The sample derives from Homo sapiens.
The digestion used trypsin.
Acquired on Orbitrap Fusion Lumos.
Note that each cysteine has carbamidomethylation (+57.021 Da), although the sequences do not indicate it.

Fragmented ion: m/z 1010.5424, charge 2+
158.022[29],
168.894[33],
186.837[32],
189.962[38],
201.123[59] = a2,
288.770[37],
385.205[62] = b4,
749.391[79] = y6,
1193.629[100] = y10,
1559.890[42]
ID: DLVGLELSPALYPMLFNK (0.60) or something else (0.40)
Observed mass: 2019.070 Da